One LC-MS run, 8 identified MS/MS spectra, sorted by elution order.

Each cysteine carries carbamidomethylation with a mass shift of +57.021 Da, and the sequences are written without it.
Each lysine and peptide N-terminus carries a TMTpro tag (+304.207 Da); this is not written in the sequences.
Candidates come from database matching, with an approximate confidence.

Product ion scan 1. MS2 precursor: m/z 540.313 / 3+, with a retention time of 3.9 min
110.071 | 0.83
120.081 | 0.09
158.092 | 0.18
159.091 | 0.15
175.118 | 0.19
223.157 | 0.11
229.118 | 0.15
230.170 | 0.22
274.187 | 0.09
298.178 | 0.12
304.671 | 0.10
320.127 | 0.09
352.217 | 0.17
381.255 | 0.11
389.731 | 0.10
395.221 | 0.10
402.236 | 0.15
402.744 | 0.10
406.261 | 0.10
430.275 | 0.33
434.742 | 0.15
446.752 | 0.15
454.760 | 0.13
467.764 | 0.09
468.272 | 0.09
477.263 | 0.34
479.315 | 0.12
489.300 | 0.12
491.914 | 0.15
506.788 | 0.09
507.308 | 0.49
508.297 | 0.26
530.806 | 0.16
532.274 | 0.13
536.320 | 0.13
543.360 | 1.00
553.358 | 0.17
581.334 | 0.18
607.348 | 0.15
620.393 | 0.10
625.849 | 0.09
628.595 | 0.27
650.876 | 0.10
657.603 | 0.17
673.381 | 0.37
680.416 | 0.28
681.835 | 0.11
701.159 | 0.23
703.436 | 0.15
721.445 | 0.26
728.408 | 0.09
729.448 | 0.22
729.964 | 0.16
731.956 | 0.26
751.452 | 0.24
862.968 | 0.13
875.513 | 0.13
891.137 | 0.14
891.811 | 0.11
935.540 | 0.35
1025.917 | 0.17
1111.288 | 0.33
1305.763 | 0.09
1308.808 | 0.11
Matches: {"TTITM(ox)AHLLAAR": "99%"}
Fragment annotation: 175.118 y1; 430.275 y4; 543.360 y5; 680.416 y6; 751.452 y7; 406.261 b1; 507.308 b2; 620.393 b3; 721.445 b4; 158.092 y1-NH3; 935.540 y9-CH4SO; 489.300 b2-H2O; 703.436 b4-H2O; 875.513 b6-CH4SO; 479.315 a2; 320.127 internal-TM(ox)A; 110.071 immonium H

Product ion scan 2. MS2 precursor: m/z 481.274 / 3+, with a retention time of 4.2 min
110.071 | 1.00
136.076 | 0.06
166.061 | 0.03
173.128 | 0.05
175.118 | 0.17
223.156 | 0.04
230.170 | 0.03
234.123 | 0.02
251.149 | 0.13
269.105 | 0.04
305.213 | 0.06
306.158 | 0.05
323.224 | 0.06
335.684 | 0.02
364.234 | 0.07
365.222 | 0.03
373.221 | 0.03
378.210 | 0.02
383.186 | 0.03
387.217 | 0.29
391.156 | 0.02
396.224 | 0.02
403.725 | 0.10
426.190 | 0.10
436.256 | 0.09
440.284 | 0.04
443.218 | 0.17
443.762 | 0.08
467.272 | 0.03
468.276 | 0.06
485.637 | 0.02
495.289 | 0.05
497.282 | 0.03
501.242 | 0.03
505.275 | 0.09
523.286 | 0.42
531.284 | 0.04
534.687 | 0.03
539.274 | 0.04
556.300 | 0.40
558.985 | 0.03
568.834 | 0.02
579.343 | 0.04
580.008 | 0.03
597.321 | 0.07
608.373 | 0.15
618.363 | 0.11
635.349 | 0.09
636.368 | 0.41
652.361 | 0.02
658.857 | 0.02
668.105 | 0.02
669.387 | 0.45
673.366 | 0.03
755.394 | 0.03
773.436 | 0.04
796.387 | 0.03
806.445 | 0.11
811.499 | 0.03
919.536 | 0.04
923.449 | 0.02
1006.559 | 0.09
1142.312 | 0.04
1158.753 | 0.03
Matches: {"MSIHLIHMR": "99%"}
Fragment annotation: 175.118 y1; 306.158 y2; 443.218 y3; 556.300 y4; 669.387 y5; 806.445 y6; 403.725 y6^2+; 919.536 y7; 1006.559 y8; 436.256 b1; 523.286 b2; 636.368 b3; 773.436 b4; 387.217 b4^2+; 443.762 b5^2+; 568.834 b7^2+; 426.190 y3-NH3; 539.274 y4-NH3; 652.361 y5-NH3; 505.275 b2-H2O; 618.363 b3-H2O; 378.210 b4-H2O^2+; 495.289 a2; 608.373 a3; 223.156 internal-IH-CO; 251.149 internal-IH; 269.105 internal-HM; 364.234 internal-IHL; 110.071 immonium H; 305.213 intact tag

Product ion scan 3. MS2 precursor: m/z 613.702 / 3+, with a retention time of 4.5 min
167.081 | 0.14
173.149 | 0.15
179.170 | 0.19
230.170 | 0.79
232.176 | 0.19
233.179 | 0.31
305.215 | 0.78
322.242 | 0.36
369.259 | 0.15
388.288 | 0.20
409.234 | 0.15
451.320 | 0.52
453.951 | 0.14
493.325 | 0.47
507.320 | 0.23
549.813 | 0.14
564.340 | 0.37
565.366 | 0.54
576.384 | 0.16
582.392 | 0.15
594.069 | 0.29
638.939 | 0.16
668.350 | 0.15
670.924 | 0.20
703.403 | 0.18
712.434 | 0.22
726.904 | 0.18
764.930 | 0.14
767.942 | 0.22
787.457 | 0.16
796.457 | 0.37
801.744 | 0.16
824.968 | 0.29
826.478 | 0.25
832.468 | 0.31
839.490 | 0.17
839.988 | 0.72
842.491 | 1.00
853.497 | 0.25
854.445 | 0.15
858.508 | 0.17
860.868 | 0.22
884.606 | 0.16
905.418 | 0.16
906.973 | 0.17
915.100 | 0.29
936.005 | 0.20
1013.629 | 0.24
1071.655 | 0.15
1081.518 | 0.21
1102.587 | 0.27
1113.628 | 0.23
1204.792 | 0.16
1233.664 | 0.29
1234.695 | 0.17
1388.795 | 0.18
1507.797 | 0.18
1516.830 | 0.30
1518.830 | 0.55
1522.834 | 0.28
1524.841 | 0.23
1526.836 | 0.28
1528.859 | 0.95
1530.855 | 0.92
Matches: {"KNFEFNK": "90%"}
Fragment annotation: 451.320 y1; 565.366 y2; 712.434 y3; 1102.587 y6; 369.259 b1^2+; 564.340 b4^2+; 1388.795 b6; 305.215 intact tag

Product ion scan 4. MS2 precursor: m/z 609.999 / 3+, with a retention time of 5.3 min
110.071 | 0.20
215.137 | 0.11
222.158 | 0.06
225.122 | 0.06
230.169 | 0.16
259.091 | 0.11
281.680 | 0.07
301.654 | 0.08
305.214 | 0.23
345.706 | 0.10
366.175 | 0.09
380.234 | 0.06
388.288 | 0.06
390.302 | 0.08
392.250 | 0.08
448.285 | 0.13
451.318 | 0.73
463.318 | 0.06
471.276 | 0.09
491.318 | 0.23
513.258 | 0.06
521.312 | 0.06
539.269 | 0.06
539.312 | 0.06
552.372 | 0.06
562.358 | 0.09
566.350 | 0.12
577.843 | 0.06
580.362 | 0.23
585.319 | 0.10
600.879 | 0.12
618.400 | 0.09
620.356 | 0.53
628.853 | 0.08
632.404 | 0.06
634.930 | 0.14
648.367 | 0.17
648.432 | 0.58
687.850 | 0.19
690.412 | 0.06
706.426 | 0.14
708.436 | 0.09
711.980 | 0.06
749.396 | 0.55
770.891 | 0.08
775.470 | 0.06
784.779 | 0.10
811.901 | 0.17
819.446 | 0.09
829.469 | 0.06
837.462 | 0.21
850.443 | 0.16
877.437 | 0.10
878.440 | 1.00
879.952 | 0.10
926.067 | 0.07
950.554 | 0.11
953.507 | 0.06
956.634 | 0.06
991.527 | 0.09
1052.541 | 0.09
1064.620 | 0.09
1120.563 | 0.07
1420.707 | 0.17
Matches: {"SVEEEIEQEK": "99%"}
Fragment annotation: 451.318 y1; 580.362 y2; 837.462 y4; 950.554 y5; 392.250 b1; 491.318 b2; 620.356 b3; 749.396 b4; 878.440 b5; 991.527 b6; 1120.563 b7; 562.358 y2-H2O; 281.680 y2-H2O^2+; 690.412 y3-H2O; 345.706 y3-H2O^2+; 819.446 y4-H2O; 463.318 a2; 850.443 a5; 259.091 internal-EE; 305.214 intact tag

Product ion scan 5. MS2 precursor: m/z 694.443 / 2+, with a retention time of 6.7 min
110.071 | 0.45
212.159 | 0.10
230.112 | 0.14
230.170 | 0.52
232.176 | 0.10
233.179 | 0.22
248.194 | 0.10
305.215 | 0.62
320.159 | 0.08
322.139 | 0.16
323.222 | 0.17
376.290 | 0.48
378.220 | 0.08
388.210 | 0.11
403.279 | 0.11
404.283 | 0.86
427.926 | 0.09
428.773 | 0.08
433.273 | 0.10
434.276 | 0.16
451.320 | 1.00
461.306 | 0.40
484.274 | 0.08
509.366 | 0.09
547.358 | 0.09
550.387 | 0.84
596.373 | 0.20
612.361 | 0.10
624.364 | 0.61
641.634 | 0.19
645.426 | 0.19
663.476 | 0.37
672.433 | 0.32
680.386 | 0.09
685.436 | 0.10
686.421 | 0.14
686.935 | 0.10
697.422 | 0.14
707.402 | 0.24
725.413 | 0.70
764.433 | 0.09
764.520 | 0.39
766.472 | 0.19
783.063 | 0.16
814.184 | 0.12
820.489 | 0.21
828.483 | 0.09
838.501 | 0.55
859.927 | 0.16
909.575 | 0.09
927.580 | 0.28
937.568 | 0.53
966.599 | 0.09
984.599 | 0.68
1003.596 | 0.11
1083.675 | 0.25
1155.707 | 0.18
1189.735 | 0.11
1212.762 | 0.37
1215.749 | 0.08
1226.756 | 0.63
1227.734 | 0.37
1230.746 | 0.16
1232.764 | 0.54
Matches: {"VGYTLVK": "99%"}
Fragment annotation: 451.320 y1; 550.387 y2; 663.476 y3; 764.520 y4; 927.580 y5; 984.599 y6; 404.283 b1; 461.306 b2; 624.364 b3; 725.413 b4; 838.501 b5; 937.568 b6; 909.575 y5-H2O; 966.599 y6-H2O; 707.402 b4-H2O; 820.489 b5-H2O; 376.290 a1; 596.373 a3; 697.422 a4; 685.436 precursor-H2O^2+; 322.139 internal-GYT; 305.215 intact tag

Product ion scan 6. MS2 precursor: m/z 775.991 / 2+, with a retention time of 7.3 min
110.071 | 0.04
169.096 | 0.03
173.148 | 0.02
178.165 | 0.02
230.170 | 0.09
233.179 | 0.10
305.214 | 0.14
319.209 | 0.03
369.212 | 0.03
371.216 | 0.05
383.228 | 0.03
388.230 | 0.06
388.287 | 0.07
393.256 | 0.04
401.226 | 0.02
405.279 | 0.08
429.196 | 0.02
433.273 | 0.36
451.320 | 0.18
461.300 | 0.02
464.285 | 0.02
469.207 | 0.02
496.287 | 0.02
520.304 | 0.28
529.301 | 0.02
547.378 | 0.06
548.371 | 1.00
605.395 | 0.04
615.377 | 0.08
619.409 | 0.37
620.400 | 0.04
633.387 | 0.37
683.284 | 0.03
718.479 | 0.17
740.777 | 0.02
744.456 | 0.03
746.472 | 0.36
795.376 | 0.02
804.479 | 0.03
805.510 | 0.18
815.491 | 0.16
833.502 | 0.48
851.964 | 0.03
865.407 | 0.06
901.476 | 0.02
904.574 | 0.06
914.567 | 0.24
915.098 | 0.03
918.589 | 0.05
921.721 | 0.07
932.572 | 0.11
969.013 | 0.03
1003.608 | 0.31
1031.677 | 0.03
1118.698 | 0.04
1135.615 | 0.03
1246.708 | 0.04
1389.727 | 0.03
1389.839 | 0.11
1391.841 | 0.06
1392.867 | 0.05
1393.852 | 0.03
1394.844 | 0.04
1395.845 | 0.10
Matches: {"QSLLSVAPK": "99%"}
Fragment annotation: 451.320 y1; 548.371 y2; 619.409 y3; 718.479 y4; 805.510 y5; 918.589 y6; 1031.677 y7; 433.273 b1; 520.304 b2; 633.387 b3; 746.472 b4; 833.502 b5; 932.572 b6; 1003.608 b7; 615.377 b3-H2O; 815.491 b5-H2O; 914.567 b6-H2O; 405.279 a1; 605.395 a3; 904.574 a6; 169.096 internal-AP; 305.214 intact tag

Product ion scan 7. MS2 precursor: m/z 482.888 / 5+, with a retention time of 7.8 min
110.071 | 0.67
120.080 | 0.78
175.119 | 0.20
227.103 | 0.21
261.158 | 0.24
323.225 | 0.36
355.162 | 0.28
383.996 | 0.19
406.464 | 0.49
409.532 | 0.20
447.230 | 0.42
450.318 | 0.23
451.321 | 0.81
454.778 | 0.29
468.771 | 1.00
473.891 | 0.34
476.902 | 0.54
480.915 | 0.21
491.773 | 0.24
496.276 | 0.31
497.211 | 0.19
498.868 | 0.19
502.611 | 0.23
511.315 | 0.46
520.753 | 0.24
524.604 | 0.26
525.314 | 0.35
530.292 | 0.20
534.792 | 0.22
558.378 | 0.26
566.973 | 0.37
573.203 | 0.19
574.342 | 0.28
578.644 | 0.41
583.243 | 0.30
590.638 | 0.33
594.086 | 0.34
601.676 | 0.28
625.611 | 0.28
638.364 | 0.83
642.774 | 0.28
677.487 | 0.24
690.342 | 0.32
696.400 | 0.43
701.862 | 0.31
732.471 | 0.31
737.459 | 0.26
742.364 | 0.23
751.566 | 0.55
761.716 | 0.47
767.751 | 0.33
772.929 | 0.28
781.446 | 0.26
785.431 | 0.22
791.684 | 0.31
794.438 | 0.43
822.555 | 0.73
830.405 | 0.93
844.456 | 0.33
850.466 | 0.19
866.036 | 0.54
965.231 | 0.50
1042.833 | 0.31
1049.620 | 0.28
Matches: {"ILMHHIPEQTTQLLK": "90%"}
Fragment annotation: 451.321 y1; 677.487 y3; 468.771 b5^2+; 1049.620 b6; 525.314 b6^2+; 638.364 b8^2+; 578.644 b12^3+; 794.438 b11-H2O^2+; 355.162 internal-PEQ; 110.071 immonium H

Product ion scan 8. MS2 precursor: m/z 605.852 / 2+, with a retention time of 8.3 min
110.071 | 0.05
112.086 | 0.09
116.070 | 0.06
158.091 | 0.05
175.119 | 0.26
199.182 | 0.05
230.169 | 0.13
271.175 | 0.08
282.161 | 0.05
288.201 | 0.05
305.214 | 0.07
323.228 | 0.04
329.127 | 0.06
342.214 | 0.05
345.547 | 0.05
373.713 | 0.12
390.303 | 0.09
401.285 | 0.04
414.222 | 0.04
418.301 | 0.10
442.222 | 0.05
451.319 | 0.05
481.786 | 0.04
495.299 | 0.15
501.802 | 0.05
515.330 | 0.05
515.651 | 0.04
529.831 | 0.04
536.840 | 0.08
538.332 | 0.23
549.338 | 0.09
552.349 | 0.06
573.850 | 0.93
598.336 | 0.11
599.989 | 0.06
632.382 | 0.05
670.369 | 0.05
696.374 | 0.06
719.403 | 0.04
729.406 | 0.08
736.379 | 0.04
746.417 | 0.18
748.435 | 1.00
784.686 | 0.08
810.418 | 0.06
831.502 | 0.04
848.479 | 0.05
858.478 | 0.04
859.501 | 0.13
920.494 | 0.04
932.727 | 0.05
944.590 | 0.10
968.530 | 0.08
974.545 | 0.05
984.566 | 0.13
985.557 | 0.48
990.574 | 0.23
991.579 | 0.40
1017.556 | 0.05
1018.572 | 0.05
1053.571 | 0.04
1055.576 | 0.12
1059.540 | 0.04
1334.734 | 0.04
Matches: {"LMM(ox)NLLR": "85%"}
Fragment annotation: 175.119 y1; 288.201 y2; 401.285 y3; 515.330 y4; 418.301 b1; 549.338 b2; 696.374 b3; 810.418 b4; 158.091 y1-NH3; 271.175 y2-NH3; 729.406 y6-CH4SO; 746.417 b4-CH4SO; 859.501 b5-CH4SO; 1018.572 b6-H2O; 390.303 a1; 573.850 precursor-CH4SO^2+; 112.086 immonium R-NH3; 305.214 intact tag

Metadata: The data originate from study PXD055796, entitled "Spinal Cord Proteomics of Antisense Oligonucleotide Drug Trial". The sample material stems from Homo sapiens. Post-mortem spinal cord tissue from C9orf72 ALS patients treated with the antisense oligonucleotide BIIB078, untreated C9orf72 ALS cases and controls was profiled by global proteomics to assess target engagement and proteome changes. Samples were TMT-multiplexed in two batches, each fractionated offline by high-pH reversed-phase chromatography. Sample conditions: run type: fraction series; material: spinal cord tissue; extract: high-pH reversed-phase peptide fraction; fraction: 25. Protease used: trypsin. Instrument used: Orbitrap Astral. Fragmentation used: HCD.